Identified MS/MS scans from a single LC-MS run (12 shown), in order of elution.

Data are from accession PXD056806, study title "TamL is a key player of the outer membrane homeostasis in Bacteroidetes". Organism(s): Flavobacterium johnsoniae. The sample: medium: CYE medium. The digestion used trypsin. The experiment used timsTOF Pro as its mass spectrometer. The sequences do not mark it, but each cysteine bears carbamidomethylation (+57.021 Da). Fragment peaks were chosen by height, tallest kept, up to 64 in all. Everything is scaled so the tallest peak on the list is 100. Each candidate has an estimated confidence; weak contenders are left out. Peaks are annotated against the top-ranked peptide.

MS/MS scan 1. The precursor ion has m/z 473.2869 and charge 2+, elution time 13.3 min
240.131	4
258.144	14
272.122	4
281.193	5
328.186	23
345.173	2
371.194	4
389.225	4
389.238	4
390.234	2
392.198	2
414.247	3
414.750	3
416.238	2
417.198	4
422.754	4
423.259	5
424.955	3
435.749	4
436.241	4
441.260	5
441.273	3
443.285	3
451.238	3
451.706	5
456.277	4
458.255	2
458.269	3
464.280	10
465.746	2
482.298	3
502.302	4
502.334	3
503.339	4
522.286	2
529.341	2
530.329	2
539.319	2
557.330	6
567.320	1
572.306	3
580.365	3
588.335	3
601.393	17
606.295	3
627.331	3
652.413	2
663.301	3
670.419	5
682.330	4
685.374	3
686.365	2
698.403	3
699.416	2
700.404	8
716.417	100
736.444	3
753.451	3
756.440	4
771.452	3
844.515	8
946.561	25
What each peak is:
y2-H2O	258.144
int. DVI	328.186
b3	345.173
y3	389.238
y7-NH3++	414.247
y7-NH3++ isotope	414.750
y7++	422.754
int. DVII	441.273
p-H2O++	464.280
b5-H2O	539.319
b5	557.330
y5	601.393
b6-H2O	652.413
b6	670.419
y6-H2O	698.403
y6	716.417
y7	844.515
Best hit: TKDVIIEK (high, 99%)

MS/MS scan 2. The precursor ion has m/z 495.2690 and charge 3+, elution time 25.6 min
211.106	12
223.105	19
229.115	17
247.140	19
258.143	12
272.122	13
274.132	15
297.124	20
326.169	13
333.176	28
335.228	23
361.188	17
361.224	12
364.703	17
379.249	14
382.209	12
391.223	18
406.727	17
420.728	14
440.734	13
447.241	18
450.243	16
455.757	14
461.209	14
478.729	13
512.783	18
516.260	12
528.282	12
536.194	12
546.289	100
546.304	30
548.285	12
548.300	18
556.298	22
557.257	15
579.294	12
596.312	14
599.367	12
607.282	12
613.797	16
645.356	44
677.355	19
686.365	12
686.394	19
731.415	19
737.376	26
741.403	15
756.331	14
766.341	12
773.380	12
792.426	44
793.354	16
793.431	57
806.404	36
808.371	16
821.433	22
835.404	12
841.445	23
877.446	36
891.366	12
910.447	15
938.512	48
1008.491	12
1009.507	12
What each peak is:
y2-H2O	258.143
y3	333.176
int. FVN	361.188
b3	379.249
int. KHPS	450.243
y5-H2O	528.282
y5	546.289
b5-NH3	546.304
b11-NH3++	596.312
y6	645.356
y12-NH3++	677.355
y7	792.426
b7-H2O	821.433
b8	938.512
y9	1008.491
Best hit: IKHPSEFVNVGEK (high, 99%)

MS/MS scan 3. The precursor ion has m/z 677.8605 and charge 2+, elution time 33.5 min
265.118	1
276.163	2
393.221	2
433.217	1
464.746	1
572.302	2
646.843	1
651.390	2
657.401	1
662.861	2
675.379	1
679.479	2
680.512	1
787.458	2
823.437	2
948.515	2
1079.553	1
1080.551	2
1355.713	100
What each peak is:
y2	276.163
b7	787.458
y8	948.515
b9	1079.553
Best hit: SYRAPVIYETR (fairly high, 90%)

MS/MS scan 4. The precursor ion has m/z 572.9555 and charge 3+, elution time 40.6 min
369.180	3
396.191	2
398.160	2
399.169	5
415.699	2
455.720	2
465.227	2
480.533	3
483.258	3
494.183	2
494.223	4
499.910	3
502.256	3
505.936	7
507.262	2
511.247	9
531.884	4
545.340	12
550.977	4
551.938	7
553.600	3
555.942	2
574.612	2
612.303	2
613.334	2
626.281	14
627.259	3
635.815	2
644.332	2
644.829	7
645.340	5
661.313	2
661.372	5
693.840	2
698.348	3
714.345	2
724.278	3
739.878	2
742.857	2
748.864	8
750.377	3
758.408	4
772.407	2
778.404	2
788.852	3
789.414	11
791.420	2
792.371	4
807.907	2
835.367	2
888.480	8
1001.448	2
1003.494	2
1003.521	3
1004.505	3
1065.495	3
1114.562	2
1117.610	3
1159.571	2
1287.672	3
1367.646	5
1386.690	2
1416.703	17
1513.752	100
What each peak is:
y8++	502.256
y4	545.340
int. PEGNID	626.281
y11-NH3++	635.815
y11++	644.332
y11++ isotope	644.829
y13-NH3++	748.864
y6	789.414
y14++	807.907
y7	888.480
y8	1003.494
y8 isotope	1004.505
y11	1287.672
y12	1416.703
y13	1513.752
Best hit: TTPEGNIDVEDLREK as its M+1 isotope (fairly high, 90%)

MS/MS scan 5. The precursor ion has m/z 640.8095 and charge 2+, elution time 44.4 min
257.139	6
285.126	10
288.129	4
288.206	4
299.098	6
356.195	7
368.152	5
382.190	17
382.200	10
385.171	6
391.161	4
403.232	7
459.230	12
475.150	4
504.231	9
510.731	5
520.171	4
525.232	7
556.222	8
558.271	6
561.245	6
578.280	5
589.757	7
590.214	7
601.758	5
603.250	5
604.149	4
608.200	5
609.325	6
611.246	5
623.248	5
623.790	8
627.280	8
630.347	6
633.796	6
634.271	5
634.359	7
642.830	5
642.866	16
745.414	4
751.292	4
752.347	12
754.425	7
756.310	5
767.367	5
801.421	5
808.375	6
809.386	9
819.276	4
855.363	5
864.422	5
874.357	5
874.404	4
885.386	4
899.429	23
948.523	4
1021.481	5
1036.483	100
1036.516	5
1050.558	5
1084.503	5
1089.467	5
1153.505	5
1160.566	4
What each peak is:
b3	382.190
int. FEN	391.161
int. HFFE	561.245
y6	752.347
y7	899.429
y8	1036.483
Best hit: MIHFFENQSK (fairly high, 90%)

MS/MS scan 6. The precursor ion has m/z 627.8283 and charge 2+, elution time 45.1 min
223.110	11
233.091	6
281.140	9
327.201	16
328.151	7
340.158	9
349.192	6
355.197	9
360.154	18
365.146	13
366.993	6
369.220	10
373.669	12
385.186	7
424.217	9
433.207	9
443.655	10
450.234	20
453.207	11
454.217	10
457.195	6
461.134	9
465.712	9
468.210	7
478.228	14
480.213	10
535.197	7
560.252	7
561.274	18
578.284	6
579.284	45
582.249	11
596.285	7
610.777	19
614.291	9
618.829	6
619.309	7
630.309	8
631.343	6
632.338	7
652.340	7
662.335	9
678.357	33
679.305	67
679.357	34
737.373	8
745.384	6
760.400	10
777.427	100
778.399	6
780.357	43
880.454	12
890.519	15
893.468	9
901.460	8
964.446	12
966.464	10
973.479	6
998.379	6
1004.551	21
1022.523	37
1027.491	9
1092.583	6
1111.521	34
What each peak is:
a2	223.110
b2-H2O	233.091
int. NIV	327.201
b3	365.146
a4	450.234
b4	478.228
y5	579.284
p-H2O++	618.829
p-NH3++	619.309
y6	678.357
y7-NH3	760.400
y7	777.427
y8	890.519
y9	1004.551
Best hit: YSNIVVNGNFK (high, 99%)

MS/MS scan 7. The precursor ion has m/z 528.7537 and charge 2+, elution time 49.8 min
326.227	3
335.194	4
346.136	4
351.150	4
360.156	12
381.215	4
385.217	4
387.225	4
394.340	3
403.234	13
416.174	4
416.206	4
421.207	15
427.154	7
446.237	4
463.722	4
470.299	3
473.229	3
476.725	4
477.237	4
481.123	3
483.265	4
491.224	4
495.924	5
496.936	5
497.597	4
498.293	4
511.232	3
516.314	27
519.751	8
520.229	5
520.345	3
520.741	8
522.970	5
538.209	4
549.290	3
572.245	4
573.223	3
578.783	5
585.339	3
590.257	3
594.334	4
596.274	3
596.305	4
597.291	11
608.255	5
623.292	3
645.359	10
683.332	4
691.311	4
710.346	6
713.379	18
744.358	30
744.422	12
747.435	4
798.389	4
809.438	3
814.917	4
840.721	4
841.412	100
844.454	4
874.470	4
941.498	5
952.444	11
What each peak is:
y3	335.194
int. PFD	360.156
y7++	421.207
p-H2O++	519.751
y5	597.291
y6	744.358
y7	841.412
Best hit: NTPFDFTSK (fairly high, 95%)

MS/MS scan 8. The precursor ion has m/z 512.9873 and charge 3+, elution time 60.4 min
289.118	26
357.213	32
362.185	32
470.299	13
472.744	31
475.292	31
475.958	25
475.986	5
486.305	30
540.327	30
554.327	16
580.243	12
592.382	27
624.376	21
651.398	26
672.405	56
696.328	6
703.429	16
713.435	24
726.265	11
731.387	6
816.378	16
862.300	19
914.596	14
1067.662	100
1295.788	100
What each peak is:
b3	357.213
b4	470.299
y13+++	475.292
b10++	540.327
b6	624.376
y6	672.405
y13-H2O++	703.429
y10	1067.662
y12	1295.788
Best hit: IKDIPGIKDVGILR (fairly high, 90%)

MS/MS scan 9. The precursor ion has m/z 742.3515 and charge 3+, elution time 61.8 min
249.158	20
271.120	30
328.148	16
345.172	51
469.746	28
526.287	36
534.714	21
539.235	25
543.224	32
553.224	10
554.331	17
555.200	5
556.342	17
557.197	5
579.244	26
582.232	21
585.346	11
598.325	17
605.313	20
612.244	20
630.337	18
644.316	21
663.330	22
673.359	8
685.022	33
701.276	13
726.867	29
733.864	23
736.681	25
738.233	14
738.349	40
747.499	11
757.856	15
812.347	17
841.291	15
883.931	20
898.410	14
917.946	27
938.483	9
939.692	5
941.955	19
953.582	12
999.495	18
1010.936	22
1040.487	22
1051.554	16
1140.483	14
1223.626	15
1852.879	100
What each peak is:
a2	345.172
y8++	469.746
y9++	526.287
y5	605.313
y6-H2O	644.316
p-NH3+++	736.681
y17-H2O++	917.946
y8	938.483
y9	1051.554
y11	1223.626
y17	1852.879
Best hit: WWSENANNTAIYIGHASYK (fairly high, 90%)

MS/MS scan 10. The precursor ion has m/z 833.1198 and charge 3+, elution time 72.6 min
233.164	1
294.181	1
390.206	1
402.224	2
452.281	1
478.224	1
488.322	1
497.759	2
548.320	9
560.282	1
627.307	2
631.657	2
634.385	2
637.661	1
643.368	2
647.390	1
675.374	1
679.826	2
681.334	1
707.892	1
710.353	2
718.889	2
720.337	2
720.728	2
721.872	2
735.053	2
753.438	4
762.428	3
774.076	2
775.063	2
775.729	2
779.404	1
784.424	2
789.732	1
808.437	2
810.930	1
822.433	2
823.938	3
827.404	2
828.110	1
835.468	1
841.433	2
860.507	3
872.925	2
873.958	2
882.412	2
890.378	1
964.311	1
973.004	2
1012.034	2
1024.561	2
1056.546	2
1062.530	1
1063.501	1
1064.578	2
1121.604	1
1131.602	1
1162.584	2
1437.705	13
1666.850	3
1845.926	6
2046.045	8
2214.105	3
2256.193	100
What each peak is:
b4	452.281
b6-H2O	634.385
b7	753.438
y15++	808.437
y18++	973.004
b18++	1012.034
y10	1064.578
y17	1845.926
y19	2046.045
y21	2256.193
Best hit: LQPITVTEHAETLEKAFNGALSK (fairly high, 90%)

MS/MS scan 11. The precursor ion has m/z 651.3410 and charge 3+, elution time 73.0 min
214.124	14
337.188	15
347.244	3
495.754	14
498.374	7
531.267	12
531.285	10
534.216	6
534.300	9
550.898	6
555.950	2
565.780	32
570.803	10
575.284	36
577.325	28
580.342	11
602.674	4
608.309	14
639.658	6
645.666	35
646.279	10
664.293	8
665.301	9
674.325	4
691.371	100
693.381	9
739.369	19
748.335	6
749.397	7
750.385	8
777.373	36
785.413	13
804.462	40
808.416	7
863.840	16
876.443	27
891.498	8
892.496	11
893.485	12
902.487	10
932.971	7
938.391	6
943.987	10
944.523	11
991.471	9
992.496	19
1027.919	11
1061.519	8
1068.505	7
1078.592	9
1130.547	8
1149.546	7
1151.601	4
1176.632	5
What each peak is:
y6-H2O++	337.188
b9++	495.754
b10++	531.267
b11-H2O++	565.780
y5	577.325
p-NH3+++	645.666
b6-H2O	646.279
b6	664.293
y6	691.371
y13-H2O++	693.381
b7	777.373
y7	804.462
b8	876.443
y8	891.498
y9-H2O	944.523
b10	1061.519
b11-H2O	1130.547
Best hit: KGSFEDIVNASINTTLSR (fairly high, 90%)

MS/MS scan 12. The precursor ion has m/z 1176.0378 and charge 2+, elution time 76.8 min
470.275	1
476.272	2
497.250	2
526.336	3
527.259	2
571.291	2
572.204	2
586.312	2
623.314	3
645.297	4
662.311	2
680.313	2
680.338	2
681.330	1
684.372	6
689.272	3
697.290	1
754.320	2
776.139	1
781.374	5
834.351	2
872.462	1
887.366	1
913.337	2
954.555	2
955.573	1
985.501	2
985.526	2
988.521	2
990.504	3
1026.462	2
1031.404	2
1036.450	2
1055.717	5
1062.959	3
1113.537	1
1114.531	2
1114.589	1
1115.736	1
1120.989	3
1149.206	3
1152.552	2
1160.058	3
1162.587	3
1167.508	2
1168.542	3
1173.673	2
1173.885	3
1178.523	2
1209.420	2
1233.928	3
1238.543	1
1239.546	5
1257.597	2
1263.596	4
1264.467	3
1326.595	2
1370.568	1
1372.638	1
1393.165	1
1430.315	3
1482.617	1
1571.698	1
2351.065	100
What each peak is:
b4	470.275
y5	623.314
y6-H2O	662.311
y6	680.313
b6	684.372
y7	781.374
y14++	834.351
y9	1026.462
y18++	1062.959
b9	1113.537
b9 isotope	1114.531
p-NH3++	1167.508
y11	1238.543
p	2351.065
Best hit: ILGWDVWNEPDNMTGPSYEK (fairly high, 90%)